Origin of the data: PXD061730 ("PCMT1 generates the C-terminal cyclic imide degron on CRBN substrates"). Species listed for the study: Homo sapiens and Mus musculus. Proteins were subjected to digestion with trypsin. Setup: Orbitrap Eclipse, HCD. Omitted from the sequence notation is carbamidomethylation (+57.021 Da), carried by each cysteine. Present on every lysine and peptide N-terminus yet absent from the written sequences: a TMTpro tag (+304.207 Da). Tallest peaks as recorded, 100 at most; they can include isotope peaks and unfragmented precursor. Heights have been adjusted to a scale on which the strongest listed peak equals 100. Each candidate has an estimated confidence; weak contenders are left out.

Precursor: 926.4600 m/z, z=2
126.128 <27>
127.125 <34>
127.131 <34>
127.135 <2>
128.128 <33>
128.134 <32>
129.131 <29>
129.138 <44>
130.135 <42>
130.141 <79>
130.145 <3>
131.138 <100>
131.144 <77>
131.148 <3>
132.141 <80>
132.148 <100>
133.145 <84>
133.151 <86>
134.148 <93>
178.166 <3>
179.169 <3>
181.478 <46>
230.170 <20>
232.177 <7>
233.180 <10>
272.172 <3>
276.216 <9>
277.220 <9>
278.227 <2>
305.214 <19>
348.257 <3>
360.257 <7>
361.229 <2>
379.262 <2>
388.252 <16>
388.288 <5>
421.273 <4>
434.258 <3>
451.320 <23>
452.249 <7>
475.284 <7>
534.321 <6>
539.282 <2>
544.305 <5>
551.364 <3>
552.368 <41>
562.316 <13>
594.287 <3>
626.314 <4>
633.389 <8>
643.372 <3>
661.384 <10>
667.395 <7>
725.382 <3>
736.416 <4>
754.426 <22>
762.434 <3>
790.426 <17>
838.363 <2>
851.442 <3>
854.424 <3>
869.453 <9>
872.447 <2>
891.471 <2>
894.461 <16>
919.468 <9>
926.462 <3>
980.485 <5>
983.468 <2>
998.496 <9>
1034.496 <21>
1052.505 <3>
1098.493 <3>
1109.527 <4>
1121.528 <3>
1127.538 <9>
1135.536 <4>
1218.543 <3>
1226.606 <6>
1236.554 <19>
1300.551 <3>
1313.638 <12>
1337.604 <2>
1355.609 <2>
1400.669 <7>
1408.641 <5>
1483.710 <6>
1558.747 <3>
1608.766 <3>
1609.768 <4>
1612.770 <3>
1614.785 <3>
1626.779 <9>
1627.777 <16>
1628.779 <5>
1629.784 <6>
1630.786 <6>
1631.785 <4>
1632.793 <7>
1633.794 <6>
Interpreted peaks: 451.320 y1 +K; 552.368 y2 +T; 667.395 y3 +D; 754.426 y4 +S; 869.453 y5 +D; 998.496 y6 +E; 1127.538 y7 +E; 1226.606 y8 +V; 1313.638 y9 +S; 1400.669 y10 +S; 452.249 b1 +M[Oxidation]; 539.282 b2 +S; 626.314 b3 +S; 725.382 b4 +V; 854.424 b5 +E; 983.468 b6 +E; 1098.493 b7 +D; 1300.551 b9 +SD; 736.416 y4-18; 851.442 y5-18; 980.485 y6-18; 1109.527 y7-18; 475.284 b2-64; 562.316 b3-64; 661.384 b4-64; 790.426 b5-64; 919.468 b6-64; 1034.496 b7-64; 1121.528 b8-64; 1236.554 b9-64; 1337.604 b10-64; 894.461 precursor-64^2+; 926.462 precursor^2+; 305.214 tag ion; 126.128 reporter; 127.125 reporter; 127.131 reporter; 127.135 reporter; 128.128 reporter; 128.134 reporter; 129.131 reporter; 129.138 reporter; 130.135 reporter; 130.141 reporter; 130.145 reporter; 131.138 reporter; 131.144 reporter; 131.148 reporter; 132.141 reporter; 132.148 reporter; 133.145 reporter; 133.151 reporter; 134.148 reporter
Candidate: M[Oxidation]SSVEEDSDTK
Assignment confidence: high, 99%
Elemental formula: C63[13C]14H128N14[15N]4O31S
Theoretical neutral mass: 1850.9065 Da
Mass error: -0.6 ppm
Intensity explained: 82%
Backbone bonds with an ion: 10 of 10
Protein's organism: Mus musculus
Observed mass: 1850.905 Da
Order not fixed by the main ion series: none